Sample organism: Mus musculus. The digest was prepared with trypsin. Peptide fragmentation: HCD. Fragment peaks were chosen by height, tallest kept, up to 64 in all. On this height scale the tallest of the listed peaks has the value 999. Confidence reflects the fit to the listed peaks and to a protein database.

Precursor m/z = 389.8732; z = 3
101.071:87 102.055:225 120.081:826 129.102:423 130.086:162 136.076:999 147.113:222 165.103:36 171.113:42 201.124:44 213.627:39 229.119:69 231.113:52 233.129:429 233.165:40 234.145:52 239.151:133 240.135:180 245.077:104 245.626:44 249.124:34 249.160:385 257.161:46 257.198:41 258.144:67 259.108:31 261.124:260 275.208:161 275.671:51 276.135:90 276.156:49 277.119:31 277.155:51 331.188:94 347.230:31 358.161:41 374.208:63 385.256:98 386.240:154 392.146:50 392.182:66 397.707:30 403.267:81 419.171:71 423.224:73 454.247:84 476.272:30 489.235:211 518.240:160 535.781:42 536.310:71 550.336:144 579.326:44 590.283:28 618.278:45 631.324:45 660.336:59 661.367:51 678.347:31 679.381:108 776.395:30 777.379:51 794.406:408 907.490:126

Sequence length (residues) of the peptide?
Residues: 9.

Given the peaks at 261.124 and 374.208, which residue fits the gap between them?
A residue mass of 113.084, that of leucine or isoleucine (L/I), matches the observed gap of 113.084.

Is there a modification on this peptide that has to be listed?
No.

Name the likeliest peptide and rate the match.
  PYLDEFQKK, almost certain, 99%

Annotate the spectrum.
147.113 is y_1 | 275.208 is y_2 | 403.267 is y_3 | 550.336 is y_4 | 275.671 is y_4^2 | 679.381 is y_5 | 794.406 is y_6 | 397.707 is y_6^2 | 907.490 is y_7 | 454.247 is y_7^2 | 535.781 is y_8^2 | 261.124 is b_2 | 374.208 is b_3 | 489.235 is b_4 | 618.278 is b_5 | 129.102 is y_1-18 | 130.086 is y_1-17 | 257.198 is y_2-18 | 385.256 is y_3-18 | 386.240 is y_3-17 | 661.367 is y_5-18 | 331.188 is y_5-18^2 | 776.395 is y_6-18 | 777.379 is y_6-17 | 233.129 is a_2 | 590.283 is a_5 | 201.124 is LD-28 internal | 229.119 is LD internal | 245.077 is DE internal | 249.124 is EF-28 internal | 249.160 is YL-28 internal | 257.161 is QK internal | 259.108 is EF-18 internal | 276.135 is FQ internal | 277.119 is EF internal | 277.155 is YL internal | 358.161 is LDE internal | 392.146 is DEF internal | 392.182 is YLD internal | 101.071 is imm Q | 102.055 is imm E | 120.081 is imm F | 136.076 is imm Y

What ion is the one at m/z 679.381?
m/z 679.381 is identified as y_5, representing the last 5 residues (EFQKK), charge 1+.

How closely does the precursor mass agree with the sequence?
Theoretical m/z = 389.8730, thus error = +0.5 ppm.

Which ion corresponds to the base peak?
The identity of the m/z 136.076 peak is imm Y: the immonium ion of tyrosine.